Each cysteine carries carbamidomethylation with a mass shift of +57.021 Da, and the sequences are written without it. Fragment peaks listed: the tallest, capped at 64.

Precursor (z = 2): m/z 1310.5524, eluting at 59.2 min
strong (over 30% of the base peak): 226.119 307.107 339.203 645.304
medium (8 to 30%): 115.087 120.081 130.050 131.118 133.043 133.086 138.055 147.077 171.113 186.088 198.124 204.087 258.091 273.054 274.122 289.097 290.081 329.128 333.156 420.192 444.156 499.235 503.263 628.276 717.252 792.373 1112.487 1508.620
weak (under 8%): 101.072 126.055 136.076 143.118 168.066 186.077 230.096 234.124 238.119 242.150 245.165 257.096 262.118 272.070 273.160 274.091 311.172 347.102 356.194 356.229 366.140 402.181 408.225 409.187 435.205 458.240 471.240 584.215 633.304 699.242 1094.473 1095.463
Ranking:
* AVANFFSGSCAPCADGTDFPQLCQ, probability 90%
Modifications: only the fixed ones
Monoisotopic mass: 2619.0828 Da
Precursor mass error: +2.8 ppm
Matched intensity: 77%
From protein: Serotransferrin (TF, P02787)
Location: 168-191
Residues whose order the peaks leave open: A1-V2, F6-A11, P12-D18, P20-Q21
Peak annotations:
y1: 147.077
y2: 307.107
y3: 420.192
y5: 645.304
y6: 792.373
y13: 1508.620
b2: 171.113
b3: 242.150
b4: 356.194
b5: 503.263
b11: 1112.487
y1-NH3: 130.050
y2-H2O: 289.097
y2-NH3: 290.081
y3-H2O: 402.181
y5-NH3: 628.276
b6-NH3: 633.304
b11-H2O: 1094.473
b11-NH3: 1095.463
a2: 143.118
internal-AN: 186.088
internal-PQ-CO: 198.124
internal-PQ: 226.119
internal-PC-CO: 230.096
internal-NF-CO: 234.124
internal-PC: 258.091
internal-NF: 262.118
internal-LC: 274.122
internal-CAP: 329.128
internal-ANF: 333.156
internal-PQL: 339.203
internal-CAD: 347.102
internal-NFF: 409.187
internal-PCAD: 444.156
internal-PQLC: 499.235
imm. Q: 101.072
imm. F: 120.081
imm. C(cam): 133.043

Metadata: Sample origin: Homo sapiens. Sample details: material: plasma; extract: strong anion exchange eluate, 1.6 M NaCl, chondroitinase ABC; method: Q Exactive, HCD. The data were collected using HCD fragmentation.